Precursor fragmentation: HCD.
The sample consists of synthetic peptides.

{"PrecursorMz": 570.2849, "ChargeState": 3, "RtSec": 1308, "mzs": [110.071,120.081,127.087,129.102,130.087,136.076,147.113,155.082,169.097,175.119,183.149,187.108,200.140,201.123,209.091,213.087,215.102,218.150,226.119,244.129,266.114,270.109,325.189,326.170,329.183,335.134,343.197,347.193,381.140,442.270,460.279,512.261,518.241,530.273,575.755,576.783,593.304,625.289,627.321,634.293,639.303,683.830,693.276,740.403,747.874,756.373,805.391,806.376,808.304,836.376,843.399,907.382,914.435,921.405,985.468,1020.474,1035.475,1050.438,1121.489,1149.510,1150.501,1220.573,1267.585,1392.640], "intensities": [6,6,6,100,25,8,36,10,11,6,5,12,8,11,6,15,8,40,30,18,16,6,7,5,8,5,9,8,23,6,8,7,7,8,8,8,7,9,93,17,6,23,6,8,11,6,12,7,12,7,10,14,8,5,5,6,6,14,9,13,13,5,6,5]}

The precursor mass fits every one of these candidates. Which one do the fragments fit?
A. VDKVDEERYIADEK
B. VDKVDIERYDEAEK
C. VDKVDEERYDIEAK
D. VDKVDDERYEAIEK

Answer: C
Matches among the b and y ions: 11 for A, 11 for B, 15 for C and 12 for D.

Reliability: 0.99
Ion assignments: y(1) (147.11), y(2) (218.15), y(3) (347.19), y(4) (460.28), y(8)^2 (512.26), y(9)^2 (576.78), y(10) (1267.59), y(10)^2 (634.29), y(11)^2 (683.83), y(12)^2 (747.87), y(13)^2 (805.39), b(2) (215.10), b(3) (343.20), b(4) (442.27), b(10)^2 (625.29), y(1)-H2O (129.10), y(1)-NH3 (130.09), y(2)-H2O (200.14), y(2)-NH3 (201.12), y(3)-H2O (329.18), b(3)-H2O (325.19), b(3)-NH3 (326.17), a(2) (187.11), imm(Y) (136.08)